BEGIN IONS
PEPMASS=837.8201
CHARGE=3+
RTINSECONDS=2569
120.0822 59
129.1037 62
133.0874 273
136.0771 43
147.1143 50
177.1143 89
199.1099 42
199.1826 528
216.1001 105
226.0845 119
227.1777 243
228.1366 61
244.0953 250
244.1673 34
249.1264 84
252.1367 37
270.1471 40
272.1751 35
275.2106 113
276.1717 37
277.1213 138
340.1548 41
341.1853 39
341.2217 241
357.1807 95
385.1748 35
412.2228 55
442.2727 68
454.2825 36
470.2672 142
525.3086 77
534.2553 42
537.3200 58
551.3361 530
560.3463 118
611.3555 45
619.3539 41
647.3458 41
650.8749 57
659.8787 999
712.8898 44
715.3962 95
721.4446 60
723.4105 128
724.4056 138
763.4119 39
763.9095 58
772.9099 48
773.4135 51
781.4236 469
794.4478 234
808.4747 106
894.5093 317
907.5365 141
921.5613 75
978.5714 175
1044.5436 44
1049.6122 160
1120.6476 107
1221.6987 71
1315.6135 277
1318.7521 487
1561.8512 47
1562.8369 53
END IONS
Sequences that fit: {"AGLNVLRIINEPTAAAIAYGLDKK": "secure, 98%"}
Modifications: none
Calculated mass: 2510.4221 Da
Error: +6.5 ppm
Backbone bonds with an ion: 14 of 23
Order not shown by the fragments: A1-R7, G20-D22
Annotated peaks: {"y(1)-H2O": 129.1037, "Y immonium": 136.0771, "y(1)": 147.1143, "internal PT": 199.1099, "internal II-CO": 199.1826, "internal NE-CO": 216.1001, "internal NE-H2O": 226.0845, "internal II": 227.1777, "internal LN": 228.1366, "internal NE": 244.0953, "internal PTA-H2O": 252.1367, "internal PTA": 270.1471, "y(2)": 275.2106, "internal PTAA": 341.1853, "internal IIN": 341.2217, "internal INE": 357.1807, "internal PTAAA": 412.2228, "internal IINE": 470.2672, "y(10)²⁺": 525.3086, "y(5)": 560.3463, "y(12)²⁺": 611.3555, "y(13)-H2O²⁺": 650.8749, "y(13)²⁺": 659.8787, "y(14)-H2O²⁺": 715.3962, "y(6)": 723.4105, "y(14)²⁺": 724.4056, "y(15)-NH3²⁺": 772.9099, "y(15)-NH3²⁺ iso1": 773.4135, "y(15)²⁺": 781.4236, "y(7)": 794.4478, "y(17)²⁺": 894.5093, "y(8)": 907.5365, "y(9)": 978.5714, "y(10)": 1049.6122, "y(11)": 1120.6476, "y(12)": 1221.6987, "y(13)": 1318.7521, "y(15)": 1561.8512}

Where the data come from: The sample analysed here came from Homo sapiens. Peptides were fragmented with HCD.